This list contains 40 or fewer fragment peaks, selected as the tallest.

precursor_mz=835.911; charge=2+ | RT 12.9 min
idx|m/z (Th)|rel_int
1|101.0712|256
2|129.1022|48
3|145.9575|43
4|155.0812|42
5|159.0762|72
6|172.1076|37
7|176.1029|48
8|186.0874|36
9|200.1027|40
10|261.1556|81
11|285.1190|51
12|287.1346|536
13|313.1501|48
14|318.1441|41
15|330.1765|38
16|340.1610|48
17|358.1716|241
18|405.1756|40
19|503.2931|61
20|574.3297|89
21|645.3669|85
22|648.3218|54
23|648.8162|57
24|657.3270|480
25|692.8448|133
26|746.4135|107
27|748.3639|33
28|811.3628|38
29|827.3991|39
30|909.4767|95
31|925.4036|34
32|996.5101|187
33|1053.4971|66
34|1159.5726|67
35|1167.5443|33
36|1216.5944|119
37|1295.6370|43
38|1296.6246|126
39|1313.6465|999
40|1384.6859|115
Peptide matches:
#1 TGQAPGYSYTAANKNK, 0.99
Modified residues: none; Molecular formula: C72H111N21O25; Share of listed intensity explained: 93%; Bond coverage: 12 of 15; Protein's organism: Homo sapiens
Annotated peaks:
101.0712,Imm-Q
129.1022,y(1)-H2O
155.0812,internal PG
159.0762,b(2)
172.1076,internal QA-CO
186.0874,internal GQ
200.1027,internal QA
261.1556,y(2)
287.1346,b(3)
318.1441,internal PGY
330.1765,a(4)
340.1610,b(4)-H2O
358.1716,b(4)
405.1756,internal PGYS
503.2931,y(4)
574.3297,y(5)
645.3669,y(6)
648.3218,y(12)-H2O^2
648.8162,y(12)-NH3^2
657.3270,y(12)^2
692.8448,y(13)^2
746.4135,y(7)
748.3639,y(14)-NH3^2
827.3991,p-NH3^2
909.4767,y(8)
925.4036,b(9)
996.5101,y(9)
1159.5726,y(10)
1216.5944,y(11)
1295.6370,y(12)-H2O
1296.6246,y(12)-NH3
1313.6465,y(12)
1384.6859,y(13)

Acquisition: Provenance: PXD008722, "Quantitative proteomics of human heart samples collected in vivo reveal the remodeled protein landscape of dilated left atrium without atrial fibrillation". The sample originates from Homo sapiens. Experimental condition: material: right atrium biopsy; clinical group: mitral valve regurgitation; fraction: 7. Protease for the digest: trypsin. For these measurements the instrument was Q Exactive and fragmentation was done by HCD.